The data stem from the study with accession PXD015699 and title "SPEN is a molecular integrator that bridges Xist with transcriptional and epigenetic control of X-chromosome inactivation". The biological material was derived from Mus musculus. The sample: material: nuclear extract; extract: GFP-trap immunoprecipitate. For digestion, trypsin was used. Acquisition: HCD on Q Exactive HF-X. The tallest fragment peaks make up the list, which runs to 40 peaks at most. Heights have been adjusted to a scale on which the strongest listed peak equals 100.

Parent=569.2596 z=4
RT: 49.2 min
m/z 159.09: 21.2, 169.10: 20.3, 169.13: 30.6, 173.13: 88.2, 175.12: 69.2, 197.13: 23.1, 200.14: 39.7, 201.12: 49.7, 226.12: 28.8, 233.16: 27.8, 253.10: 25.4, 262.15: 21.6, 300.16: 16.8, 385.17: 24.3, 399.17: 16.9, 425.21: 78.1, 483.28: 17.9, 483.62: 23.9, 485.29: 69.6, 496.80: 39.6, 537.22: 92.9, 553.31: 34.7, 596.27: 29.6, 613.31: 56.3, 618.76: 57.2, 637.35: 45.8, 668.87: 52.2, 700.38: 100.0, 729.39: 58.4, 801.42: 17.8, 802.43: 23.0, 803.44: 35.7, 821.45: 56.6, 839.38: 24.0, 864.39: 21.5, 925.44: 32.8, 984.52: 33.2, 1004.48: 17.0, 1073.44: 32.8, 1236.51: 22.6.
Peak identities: 175.12: y1, 262.15: y2, 399.17: b7 2+, 425.21: y3, 537.22: b9 2+, 553.31: y4, 618.76: b10 2+, 925.44: y7, 1073.44: b9, 1236.51: b10
Sequence: [Glu->pyro-Glu]-EDHGRGYFEYIEENKYSR, probability 30%
Observed mass: 2273.009 Da